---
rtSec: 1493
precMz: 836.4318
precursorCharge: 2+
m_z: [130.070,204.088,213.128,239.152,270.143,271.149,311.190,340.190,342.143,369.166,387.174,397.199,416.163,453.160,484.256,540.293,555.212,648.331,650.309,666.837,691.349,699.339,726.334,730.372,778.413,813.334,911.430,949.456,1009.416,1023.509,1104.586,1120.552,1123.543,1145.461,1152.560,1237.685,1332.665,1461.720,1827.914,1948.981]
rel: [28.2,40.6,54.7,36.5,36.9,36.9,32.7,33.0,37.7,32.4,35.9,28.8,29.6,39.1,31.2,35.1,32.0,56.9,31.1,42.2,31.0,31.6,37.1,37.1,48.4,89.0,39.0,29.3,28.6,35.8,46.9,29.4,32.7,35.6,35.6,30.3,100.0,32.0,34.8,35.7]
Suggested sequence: LPEPMGTANIQLHGPP
Confidence in the match: probable
Modified residues: none; Monoisotopic mass: 1670.8450 Da; Precursor error: +2.4 ppm; Explained intensity: 26%; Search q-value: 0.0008; Source protein: Basigin (BSG, P35613); Residues: 206-221; Observed mass: 1670.849 Da; Residues whose order the peaks leave open: L1-P2, P4-M5, G6-N9, I10-Q11, L12-H13
Fragment ions: 1332.665 [y_13] | 1104.586 [y_11] | 666.837 [y_13^2] | 911.430 [b_9] | 730.372 [b_14^2] | 270.143 [y_3] | 1152.560 [b_11] | 340.190 [b_3] | 1461.720 [y_14]

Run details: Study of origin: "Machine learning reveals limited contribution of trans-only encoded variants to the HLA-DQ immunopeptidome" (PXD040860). The sample comes from Homo sapiens. Enzyme: none (no digestion step). Analysis was carried out on TripleTOF 5600.